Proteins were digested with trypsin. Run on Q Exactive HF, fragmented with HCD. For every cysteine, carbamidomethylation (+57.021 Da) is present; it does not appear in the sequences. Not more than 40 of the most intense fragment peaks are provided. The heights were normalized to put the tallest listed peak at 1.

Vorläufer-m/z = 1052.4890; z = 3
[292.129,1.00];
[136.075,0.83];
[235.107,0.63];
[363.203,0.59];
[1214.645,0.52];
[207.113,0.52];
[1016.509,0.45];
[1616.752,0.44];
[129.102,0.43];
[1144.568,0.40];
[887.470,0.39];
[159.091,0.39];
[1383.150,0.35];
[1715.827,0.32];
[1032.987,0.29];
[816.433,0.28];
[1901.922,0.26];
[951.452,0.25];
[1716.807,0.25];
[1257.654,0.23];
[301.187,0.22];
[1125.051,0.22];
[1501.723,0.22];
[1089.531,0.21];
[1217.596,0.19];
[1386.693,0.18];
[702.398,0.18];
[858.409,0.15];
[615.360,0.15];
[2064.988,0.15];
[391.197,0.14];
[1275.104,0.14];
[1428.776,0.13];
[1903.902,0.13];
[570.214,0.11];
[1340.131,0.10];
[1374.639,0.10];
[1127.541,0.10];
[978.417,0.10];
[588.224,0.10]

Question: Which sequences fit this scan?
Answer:
#1 YAGVSEDGQALYWVDDELQEANSGTRPGK	0.99

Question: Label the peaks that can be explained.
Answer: [(129.102, "y1-H2O+"), (136.075, "immonium Y"), (159.091, "immonium W"), (207.113, "a2+"), (235.107, "b2+"), (292.129, "b3+"), (301.187, "y3+"), (363.203, "a4+"), (391.197, "b4+"), (615.360, "y6+"), (702.398, "y7+"), (816.433, "y8+"), (858.409, "y16++"), (887.470, "y9+"), (951.452, "y17++"), (978.417, "b10+"), (1016.509, "y10+"), (1032.987, "y18++"), (1089.531, "y19++"), (1125.051, "y20++"), (1127.541, "y11-NH3+"), (1144.568, "y11+"), (1217.596, "y22++"), (1257.654, "y12+"), (1275.104, "y23++"), (1374.639, "y25-NH3++"), (1383.150, "y25++"), (1386.693, "y13+"), (1501.723, "y14+"), (1616.752, "y15+"), (1715.827, "y16+"), (1901.922, "y17+"), (2064.988, "y18+")]